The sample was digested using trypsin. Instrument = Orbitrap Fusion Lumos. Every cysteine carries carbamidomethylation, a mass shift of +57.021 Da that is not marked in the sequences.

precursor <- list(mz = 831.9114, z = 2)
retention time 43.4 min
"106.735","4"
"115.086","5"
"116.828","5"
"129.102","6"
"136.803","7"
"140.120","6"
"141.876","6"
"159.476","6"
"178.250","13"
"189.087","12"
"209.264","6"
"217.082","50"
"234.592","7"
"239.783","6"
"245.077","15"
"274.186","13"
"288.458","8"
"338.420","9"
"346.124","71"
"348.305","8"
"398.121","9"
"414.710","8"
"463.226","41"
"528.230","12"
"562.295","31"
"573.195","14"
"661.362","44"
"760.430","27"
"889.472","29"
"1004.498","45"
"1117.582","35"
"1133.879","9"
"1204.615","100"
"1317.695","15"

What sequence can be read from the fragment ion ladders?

The 2+ precursor ion, m/z 831.9114, has neutral mass 1661.808 Da.

Reading the y ions from the C-terminus, with water plus a proton (19.018) as the start:
y? 463.226: +444.208 = unidentified residues
y? 562.295: +99.069 = V
y? 661.362: +99.067 = V
y? 760.430: +99.068 = V
y? 889.472: +129.042 = E
y? 1004.498: +115.026 = D
y? 1117.582: +113.084 = L/I
y? 1204.615: +87.033 = S
y? 1317.695: +113.080 = L/I
Step from the last y ion to MH+: 345.12 = unidentified residues

With a proton (1.007) as the starting point, the b ladder from the N-terminus reads:
b2 217.082: +216.075 = possibly D + T, or E + S (order not shown)
b3 346.124: +129.042 = E

That gives <216.075>ELSLDEVVV<444.208>; these steps do not settle the rest. Leu and Ile weigh the same, so both are written L.

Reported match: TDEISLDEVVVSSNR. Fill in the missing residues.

216.075: TD, 216.075 by calculation
444.208: SSNR, 444.208 by calculation
Whole peptide: calculated 1661.811 Da, measured 1661.808.

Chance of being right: 99%
Annotated peaks: 463.23 [y4], 562.30 [y5], 661.36 [y6], 760.43 [y7], 889.47 [y8], 1004.50 [y9], 1117.58 [y10], 1204.62 [y11], 1317.70 [y12], 217.08 [b2], 346.12 [b3], 528.23 [b5-H2O], 189.09 [a2], 245.08 [internal DE]